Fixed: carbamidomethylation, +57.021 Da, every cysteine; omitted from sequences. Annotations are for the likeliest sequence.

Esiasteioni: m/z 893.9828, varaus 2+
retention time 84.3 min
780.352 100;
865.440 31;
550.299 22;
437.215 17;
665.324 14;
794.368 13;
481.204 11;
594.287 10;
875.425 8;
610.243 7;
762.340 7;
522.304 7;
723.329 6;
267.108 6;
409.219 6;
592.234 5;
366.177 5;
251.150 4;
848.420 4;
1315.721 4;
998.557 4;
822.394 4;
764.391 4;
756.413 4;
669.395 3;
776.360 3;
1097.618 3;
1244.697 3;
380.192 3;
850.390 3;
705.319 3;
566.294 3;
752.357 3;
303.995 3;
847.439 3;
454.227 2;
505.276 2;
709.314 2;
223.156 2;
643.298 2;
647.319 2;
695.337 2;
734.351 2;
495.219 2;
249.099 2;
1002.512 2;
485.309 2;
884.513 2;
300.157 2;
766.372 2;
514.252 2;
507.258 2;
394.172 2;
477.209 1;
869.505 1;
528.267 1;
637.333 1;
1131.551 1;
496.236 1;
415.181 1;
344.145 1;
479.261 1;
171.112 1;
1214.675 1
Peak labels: y4 at 485.31, y6 +PS at 669.40, y7 +S at 756.41, y8 +L at 869.51, y9 +E at 998.56, y10 +V at 1097.62, y11 +F at 1244.70, y12 +A at 1315.72, b5-H2O at 454.23
Leading candidate: SSPTVAFVELSPSPQLK (90%)
Modified residues: none
Chemical formula: C81H131N19O26
Monoisotopic mass: 1785.9513 Da
Mass error: -0.1 ppm
Cleavages seen: 8 of 16
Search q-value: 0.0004
Source protein: LIM and calponin homology domains 1 (LIMCH1, A0A3Q1MRR5)
Neutral mass: 1785.951 Da

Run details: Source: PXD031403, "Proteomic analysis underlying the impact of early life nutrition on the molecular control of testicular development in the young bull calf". The sample was obtained from Bos taurus. Holstein bull calves were fed a high or moderate plane of nutrition for the first 12 weeks of life. Testes parenchyma proteomes were compared to see how early life nutrition affects testicular development. Recorded for this sample: material: testes parenchyma. Proteolysis: trypsin. Fragmentation by HCD; spectra measured on Q Exactive.